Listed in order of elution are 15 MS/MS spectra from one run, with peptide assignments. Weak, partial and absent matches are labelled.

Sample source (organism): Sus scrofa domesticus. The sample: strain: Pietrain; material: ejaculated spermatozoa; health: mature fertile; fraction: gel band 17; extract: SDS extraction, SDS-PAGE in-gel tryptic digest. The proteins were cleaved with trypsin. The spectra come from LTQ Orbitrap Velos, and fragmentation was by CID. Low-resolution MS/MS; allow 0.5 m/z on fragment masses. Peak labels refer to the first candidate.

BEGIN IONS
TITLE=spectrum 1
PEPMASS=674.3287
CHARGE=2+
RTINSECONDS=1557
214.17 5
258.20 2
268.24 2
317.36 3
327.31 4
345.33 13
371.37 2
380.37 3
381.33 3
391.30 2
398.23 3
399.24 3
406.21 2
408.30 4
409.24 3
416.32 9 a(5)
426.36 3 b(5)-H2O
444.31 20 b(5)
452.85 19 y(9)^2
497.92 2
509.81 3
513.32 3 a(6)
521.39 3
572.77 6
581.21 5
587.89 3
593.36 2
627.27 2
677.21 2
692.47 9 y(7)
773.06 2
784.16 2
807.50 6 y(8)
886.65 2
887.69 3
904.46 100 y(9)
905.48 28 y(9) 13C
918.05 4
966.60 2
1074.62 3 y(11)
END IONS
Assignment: VSSGLPN[Deamidated]GSQSASR (prob. 85%)
Modified residues: deamidation on N7
Backbone bonds with an ion: 4 of 13

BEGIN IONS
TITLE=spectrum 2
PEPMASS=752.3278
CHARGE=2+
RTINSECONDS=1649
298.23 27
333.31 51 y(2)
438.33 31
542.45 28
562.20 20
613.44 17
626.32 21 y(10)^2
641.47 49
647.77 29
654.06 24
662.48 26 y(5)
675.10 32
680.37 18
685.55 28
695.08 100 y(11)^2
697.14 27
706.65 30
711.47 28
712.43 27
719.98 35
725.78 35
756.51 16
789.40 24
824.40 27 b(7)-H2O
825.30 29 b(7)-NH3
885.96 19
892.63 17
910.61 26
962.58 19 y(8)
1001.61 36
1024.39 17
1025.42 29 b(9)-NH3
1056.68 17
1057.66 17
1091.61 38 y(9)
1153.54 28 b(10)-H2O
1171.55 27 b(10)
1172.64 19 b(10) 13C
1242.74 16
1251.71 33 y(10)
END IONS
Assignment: N[Deamidated]HC[Carbamidomethyl]EGKDLSEWK (prob. 98%)
Modified residues: deamidation on N1 and carbamidomethylation on C3
Backbone bonds with an ion: 6 of 11

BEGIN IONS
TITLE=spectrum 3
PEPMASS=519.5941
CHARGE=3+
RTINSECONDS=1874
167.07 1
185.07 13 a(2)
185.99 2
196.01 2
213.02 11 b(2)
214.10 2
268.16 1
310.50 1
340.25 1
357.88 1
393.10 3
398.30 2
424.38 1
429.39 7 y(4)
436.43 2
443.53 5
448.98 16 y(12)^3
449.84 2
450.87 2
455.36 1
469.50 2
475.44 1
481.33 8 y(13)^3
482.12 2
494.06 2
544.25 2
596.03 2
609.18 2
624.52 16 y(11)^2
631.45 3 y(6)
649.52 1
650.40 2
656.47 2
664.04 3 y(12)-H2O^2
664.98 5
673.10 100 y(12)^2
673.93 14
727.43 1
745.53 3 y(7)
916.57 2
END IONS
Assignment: DPPGK[Carbamidomethyl]IFNSDGPQK (prob. 70%)

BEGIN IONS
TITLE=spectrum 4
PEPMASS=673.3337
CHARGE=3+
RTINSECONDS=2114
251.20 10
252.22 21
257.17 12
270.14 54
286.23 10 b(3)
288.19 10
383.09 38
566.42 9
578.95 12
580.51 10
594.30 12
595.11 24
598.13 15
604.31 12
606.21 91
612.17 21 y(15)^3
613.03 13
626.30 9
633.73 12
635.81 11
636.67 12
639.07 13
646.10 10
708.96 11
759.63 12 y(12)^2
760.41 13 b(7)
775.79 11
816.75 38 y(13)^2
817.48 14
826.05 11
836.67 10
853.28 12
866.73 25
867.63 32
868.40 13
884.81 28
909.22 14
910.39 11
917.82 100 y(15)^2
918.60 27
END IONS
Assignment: ALTTNC[Carbamidomethyl]VWTIEM[Oxidation]KP[Oxidation]GHK (prob. 20%); alternatively ALTTNC[Carbamidomethyl]VW[Oxidation]TIEM[Oxidation]KPGHK (prob. 10%)
These differ only in where the modification sits.

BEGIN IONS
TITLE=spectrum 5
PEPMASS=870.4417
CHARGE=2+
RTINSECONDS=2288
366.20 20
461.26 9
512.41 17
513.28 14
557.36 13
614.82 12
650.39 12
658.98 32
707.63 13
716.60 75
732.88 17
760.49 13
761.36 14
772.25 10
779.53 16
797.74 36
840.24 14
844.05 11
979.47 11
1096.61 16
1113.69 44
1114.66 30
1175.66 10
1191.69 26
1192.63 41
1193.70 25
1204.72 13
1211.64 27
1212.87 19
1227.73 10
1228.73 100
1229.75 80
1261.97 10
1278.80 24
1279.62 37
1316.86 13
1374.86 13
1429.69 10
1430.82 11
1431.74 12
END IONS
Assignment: no peptide assigned

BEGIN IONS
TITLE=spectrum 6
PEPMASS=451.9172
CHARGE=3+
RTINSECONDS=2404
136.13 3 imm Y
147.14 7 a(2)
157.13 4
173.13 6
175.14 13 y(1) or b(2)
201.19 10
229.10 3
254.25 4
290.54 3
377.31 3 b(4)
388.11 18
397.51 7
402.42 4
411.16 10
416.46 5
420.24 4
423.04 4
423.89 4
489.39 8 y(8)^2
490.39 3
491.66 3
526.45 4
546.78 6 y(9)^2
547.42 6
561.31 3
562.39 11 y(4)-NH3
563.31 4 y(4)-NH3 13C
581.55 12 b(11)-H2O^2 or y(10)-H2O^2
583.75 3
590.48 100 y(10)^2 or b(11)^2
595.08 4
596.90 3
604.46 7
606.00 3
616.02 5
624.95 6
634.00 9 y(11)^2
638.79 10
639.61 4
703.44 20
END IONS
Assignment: SSSN[Deamidated]IATIKYLR (prob. 98%)
Modified residues: deamidation on N4
Backbone bonds with an ion: 3 of 11

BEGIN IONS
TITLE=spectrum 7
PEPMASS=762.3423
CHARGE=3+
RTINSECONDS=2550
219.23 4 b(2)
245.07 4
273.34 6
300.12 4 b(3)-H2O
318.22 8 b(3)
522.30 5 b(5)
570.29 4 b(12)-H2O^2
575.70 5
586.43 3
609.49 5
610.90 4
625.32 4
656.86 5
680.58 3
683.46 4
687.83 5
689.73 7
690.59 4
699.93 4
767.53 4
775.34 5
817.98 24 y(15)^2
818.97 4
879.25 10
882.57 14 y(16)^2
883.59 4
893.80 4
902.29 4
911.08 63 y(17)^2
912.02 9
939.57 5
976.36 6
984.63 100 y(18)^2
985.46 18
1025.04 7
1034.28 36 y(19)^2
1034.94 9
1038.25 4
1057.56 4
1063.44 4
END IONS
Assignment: FAVFGESSSSGTEM[Oxidation]NNKN[Deamidated]FSK (prob. 30%); alternatively FAVFGESSSSGTEM[Oxidation]NN[Deamidated]KNFSK (prob. 25%); alternatively FAVFGESSSSGTEM[Oxidation]N[Deamidated]NKNFSK (prob. 25%)
These differ only in where the modification sits.

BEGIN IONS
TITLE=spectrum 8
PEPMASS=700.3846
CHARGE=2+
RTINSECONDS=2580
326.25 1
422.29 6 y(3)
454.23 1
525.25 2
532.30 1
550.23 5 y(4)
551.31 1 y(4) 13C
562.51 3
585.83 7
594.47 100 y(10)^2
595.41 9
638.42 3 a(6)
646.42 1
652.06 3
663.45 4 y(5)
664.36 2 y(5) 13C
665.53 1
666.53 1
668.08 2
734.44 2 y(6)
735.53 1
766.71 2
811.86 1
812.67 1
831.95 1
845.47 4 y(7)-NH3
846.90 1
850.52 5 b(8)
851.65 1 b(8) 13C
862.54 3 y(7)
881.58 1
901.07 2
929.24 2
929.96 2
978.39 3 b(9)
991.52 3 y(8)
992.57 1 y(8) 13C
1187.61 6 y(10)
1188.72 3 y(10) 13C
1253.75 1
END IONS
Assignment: VIPVQ[Deamidated]QAIQM[Oxidation]QK (prob. 90%); alternatively VIPVQQ[Deamidated]AIQM[Oxidation]QK (prob. 10%)
These differ only in where the modification sits.
Modified residues: deamidation on Q5 and oxidation on M10
Backbone bonds with an ion: 7 of 11

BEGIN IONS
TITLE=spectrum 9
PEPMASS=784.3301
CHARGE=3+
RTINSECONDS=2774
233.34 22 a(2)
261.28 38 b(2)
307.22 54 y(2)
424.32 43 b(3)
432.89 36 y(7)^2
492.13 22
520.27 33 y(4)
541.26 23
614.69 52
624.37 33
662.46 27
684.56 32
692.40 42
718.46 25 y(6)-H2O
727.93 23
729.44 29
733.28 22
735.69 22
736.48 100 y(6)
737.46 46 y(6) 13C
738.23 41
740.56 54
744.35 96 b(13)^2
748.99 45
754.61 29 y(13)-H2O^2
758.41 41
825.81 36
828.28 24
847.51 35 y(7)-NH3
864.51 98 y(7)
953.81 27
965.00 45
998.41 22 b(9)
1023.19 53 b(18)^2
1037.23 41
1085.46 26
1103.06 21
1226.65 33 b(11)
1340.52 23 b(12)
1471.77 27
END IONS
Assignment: FIYGGC[Carbamidomethyl]QGN[Deamidated]NNNFQSENVC[Carbamidomethyl]K (prob. 45%); alternatively FIYGGC[Carbamidomethyl]Q[Deamidated]GNNNNFQSENVC[Carbamidomethyl]K (prob. 15%); alternatively FIYGGC[Carbamidomethyl]QGNNN[Deamidated]NFQSENVC[Carbamidomethyl]K (prob. 10%); alternatively FIYGGC[Carbamidomethyl]QGNN[Deamidated]NNFQSENVC[Carbamidomethyl]K (prob. 10%)
These differ only in where the modification sits.

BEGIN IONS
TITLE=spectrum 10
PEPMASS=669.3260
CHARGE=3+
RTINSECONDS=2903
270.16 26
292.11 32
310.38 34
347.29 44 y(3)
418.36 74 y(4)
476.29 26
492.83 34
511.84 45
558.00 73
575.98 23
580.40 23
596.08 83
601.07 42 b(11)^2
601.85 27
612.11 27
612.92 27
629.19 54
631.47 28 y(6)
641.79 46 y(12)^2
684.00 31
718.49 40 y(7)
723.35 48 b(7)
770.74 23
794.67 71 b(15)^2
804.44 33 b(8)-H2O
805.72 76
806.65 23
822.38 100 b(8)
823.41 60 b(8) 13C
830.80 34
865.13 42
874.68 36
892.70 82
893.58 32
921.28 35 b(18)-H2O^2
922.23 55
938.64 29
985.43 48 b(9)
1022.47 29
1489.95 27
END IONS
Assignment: VC[Carbamidomethyl]GGTTFVYQSSSNVATVK via the M+1 peak (prob. 85%); alternatively VC[Carbamidomethyl]GGTTFVYQ[Deamidated]SSSNVATVK (prob. 5%)
Deamidation and a 13C precursor both add about 1 Da.
Modified residues: carbamidomethylation on C2
Backbone bonds with an ion: 8 of 18

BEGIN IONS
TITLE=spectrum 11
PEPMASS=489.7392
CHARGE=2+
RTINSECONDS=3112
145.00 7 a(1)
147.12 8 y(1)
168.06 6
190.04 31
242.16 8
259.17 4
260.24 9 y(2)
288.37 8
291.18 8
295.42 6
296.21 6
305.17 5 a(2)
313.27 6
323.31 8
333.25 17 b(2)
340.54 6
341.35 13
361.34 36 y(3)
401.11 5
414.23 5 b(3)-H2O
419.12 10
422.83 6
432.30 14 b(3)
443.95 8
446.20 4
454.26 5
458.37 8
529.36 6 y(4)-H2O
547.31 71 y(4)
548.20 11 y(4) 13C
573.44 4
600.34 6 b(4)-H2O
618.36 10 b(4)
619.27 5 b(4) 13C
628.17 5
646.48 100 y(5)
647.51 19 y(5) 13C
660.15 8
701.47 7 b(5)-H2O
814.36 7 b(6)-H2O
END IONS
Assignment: D[Carbamidomethyl]C[Carbamidomethyl]VWTIK (prob. 90%)
Modified residues: carbamidomethylation on D1 and carbamidomethylation on C2
Backbone bonds with an ion: 5 of 6

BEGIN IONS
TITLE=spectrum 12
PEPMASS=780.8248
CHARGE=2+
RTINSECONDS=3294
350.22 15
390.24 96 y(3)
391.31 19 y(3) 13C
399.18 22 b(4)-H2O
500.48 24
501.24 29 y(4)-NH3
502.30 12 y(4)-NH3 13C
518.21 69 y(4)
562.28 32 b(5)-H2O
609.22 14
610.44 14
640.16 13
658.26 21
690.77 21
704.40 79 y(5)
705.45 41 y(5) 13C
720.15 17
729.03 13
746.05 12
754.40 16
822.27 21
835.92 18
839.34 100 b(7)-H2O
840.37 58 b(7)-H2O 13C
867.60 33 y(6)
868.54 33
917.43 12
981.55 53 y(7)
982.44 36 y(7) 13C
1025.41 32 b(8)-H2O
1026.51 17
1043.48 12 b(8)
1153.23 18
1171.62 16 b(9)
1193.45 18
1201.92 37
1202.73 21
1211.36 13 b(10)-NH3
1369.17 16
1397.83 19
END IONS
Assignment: ETEGM[Dioxidation]NYWQGWK (prob. 90%)
Modified residues: dioxidation on M5
Backbone bonds with an ion: 5 of 11

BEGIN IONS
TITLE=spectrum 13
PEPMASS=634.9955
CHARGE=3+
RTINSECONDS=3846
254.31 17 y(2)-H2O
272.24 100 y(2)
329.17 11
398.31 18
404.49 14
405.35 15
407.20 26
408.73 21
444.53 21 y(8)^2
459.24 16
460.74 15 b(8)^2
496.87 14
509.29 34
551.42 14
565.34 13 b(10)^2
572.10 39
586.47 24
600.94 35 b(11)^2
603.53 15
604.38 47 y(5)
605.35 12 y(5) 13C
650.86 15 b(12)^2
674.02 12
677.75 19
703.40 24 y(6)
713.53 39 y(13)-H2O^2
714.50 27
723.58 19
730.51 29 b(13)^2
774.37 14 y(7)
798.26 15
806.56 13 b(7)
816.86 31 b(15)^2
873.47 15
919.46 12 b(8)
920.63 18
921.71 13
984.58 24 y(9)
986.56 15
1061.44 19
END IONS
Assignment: VRGFW[Dioxidation]AGLPLAVC[Carbamidomethyl]GDPR (prob. 80%)

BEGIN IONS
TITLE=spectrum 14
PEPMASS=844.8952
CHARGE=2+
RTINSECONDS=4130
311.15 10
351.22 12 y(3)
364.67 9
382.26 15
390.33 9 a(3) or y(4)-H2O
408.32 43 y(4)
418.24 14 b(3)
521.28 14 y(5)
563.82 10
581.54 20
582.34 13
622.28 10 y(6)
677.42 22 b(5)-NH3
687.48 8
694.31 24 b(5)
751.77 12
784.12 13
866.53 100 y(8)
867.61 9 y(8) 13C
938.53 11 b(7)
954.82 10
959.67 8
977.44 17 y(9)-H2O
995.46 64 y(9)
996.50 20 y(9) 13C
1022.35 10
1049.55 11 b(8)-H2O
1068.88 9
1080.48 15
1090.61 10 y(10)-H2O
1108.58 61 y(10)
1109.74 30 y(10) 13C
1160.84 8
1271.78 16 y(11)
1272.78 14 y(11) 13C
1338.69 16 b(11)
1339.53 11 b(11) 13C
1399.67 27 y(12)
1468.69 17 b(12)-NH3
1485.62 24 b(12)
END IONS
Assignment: AW[Dioxidation]QYLEDETLGFGK (prob. 85%)
Modified residues: dioxidation on W2
Backbone bonds with an ion: 11 of 13

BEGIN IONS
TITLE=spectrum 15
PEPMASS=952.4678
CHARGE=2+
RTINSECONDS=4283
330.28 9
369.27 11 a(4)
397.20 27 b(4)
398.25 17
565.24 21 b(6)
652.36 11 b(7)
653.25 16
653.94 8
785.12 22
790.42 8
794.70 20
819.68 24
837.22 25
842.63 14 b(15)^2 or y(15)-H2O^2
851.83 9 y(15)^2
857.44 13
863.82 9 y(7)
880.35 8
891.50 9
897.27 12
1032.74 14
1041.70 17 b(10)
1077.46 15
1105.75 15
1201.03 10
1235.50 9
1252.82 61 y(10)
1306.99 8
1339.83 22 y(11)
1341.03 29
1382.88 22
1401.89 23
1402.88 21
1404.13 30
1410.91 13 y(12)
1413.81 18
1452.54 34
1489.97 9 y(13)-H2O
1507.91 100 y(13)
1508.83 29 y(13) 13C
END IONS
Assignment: DSGHPASPYEIIFLRDS (prob. 90%)
Modified residues: none
Backbone bonds with an ion: 6 of 16